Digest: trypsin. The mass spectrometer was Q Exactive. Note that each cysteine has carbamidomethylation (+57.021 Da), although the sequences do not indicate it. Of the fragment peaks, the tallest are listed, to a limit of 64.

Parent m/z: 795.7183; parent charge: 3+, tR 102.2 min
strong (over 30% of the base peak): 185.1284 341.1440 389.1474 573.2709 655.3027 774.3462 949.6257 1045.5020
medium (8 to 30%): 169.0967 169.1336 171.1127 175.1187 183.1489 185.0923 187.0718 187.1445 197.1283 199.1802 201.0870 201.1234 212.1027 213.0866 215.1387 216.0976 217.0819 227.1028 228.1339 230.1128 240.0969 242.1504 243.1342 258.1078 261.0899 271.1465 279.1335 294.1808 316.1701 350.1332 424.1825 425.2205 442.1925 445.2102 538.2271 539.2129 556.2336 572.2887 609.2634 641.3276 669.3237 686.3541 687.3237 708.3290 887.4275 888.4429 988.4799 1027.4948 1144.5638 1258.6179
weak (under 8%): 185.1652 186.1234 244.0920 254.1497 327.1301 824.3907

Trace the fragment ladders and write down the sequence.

The precursor m/z of 795.7183 at charge 3+ translates to a neutral mass of 2384.133 Da.

y series, read from the C-terminus, beginning at water plus a proton (19.018):
y2 294.1808: +275.1630 = a gap that could be F + K
y3 425.2205: +131.0397 = M
y4 572.2887: +147.0682 = F
y5 687.3237: +115.0350 = D
y6 774.3462: +87.0225 = S
y7 887.4275: +113.0813 = L/I
y8 988.4799: +101.0524 = T
y9 1045.5020: +57.0221 = G
y10 1144.5638: +99.0618 = V
y11 1258.6179: +114.0541 = N
Last y ion to whole peptide (MH+): 1126.52 = a stretch of undetermined residues

b series | from N-terminus | start H+ (1.007):
b2 185.1284: +184.1211 = a gap that could be A + L/I
b3 316.1701: +131.0417 = M
b4 445.2102: +129.0401 = E
b5 573.2709: +128.0607 = Q
b6 686.3541: +113.0832 = L/I

Across the two ladders, b 686.3541 to the complement of y 1258.6179: 441.18 = a stretch of undetermined residues

These steps get as far as <gap 184.1211>MEQL<gap 441.18>NVGTLSDFM<gap 275.1630>, leaving the gaps open. Leu and Ile weigh the same, so both are written L.

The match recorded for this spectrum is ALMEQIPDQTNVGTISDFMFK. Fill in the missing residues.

184.1211 Da is AL, whose residues add up to 184.121.
441.18 Da is PDQT, whose residues add up to 441.186.
275.1630 Da is FK, whose residues add up to 275.163.
The peptide's calculated mass is 2384.139 Da.

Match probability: 0.99
Peak annotations: y2 = 294.1808, y3 = 425.2205, y4 = 572.2887, y5 = 687.3237, y6 = 774.3462, y7 = 887.4275, y8 = 988.4799, y9 = 1045.5020, y10 = 1144.5638, y11 = 1258.6179, b2 = 185.1284, b3 = 316.1701, b4 = 445.2102, b5 = 573.2709, b6 = 686.3541, y9-H2O = 1027.4948, b6-NH3 = 669.3237, internal-PDQ = 341.1440, internal-SDF = 350.1332, internal-MEQ = 389.1474, internal-PDQT = 442.1925, internal-PDQTN = 556.2336, internal-PDQTNV = 655.3027